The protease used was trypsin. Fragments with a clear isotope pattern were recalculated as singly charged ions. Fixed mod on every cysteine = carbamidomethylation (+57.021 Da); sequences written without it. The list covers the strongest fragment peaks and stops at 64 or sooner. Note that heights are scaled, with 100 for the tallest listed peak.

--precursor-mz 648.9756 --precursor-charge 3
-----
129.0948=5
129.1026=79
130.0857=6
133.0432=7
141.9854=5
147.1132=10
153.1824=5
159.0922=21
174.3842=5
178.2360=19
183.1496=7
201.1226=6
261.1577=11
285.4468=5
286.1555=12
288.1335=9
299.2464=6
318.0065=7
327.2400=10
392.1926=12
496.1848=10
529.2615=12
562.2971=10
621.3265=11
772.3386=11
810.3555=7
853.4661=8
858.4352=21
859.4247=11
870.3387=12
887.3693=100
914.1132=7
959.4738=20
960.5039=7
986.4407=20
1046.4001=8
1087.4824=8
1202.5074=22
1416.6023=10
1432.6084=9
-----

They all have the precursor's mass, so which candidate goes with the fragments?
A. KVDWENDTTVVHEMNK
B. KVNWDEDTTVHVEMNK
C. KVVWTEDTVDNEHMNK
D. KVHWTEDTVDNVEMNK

C; KVVWTEDTVDNEHMNK. Counting the matched b and y ions gives 3 for A, 3 for B, 13 for C and 3 for D.

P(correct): 99%
Fragment assignments:
y1-H2O 129.1026
y1-NH3 130.0857
y1 147.1132
imm W 159.0922
internal-TV 201.1226
y2 261.1577
internal-VW 286.1555
internal-WT 288.1335
a3 299.2464
b3 327.2400
y3 392.1926
y4 529.2615
y6 772.3386
b7 858.4352
y7-NH3 870.3387
y7 887.3693
b8 959.4738
y8 986.4407
y9 1087.4824
y10 1202.5074
y12 1432.6084